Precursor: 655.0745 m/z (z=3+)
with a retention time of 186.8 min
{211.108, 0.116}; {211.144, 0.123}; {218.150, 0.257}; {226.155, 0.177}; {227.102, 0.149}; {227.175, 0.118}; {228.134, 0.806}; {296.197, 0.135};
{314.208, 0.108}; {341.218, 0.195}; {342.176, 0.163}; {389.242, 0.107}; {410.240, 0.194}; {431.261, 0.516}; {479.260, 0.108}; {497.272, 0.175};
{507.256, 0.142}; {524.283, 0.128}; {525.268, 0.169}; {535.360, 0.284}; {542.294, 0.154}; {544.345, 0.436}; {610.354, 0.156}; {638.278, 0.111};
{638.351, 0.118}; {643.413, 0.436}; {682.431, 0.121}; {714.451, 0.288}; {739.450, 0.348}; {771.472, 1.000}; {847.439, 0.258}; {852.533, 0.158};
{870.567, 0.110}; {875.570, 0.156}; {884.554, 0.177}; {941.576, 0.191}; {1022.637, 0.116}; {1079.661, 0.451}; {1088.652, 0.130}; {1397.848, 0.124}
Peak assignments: {"y2": 218.150, "y5": 431.261, "y6": 544.345, "y7": 643.413, "y8": 714.451, "y9": 771.472, "y10": 884.554, "y11": 941.576, "y12": 1088.652, "y15": 1397.848, "b2": 228.134, "b3": 341.218, "b8": 875.570, "b9": 1022.637, "b10": 1079.661, "b2-NH3": 211.108, "LP internal": 211.144, "PK internal": 226.155, "PKPLV internal": 535.360, "PKPLVF internal": 682.431}
What it could be:
#1 LNLPKPLVFGLGAVLGGVAK (99%)
Modifications: none | Calculated mass: 1962.2030 Da | Intensity explained: 66% | Bond coverage: 12 of 19 | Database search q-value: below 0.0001 | Source protein: NAD-dependent epimerase/dehydratase family protein/3-beta hydroxysteroid dehydrogenase/isomerase family protein (CT1949, Q8KB45) | Residues: 259-278

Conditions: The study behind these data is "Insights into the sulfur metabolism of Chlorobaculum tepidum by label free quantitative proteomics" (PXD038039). Species of origin: Chlorobaculum tepidum TLS. Recorded for this sample: material: whole cell lysate; time: 40 hours post incubation. enzyme=trypsin. Acquired with HCD fragmentation.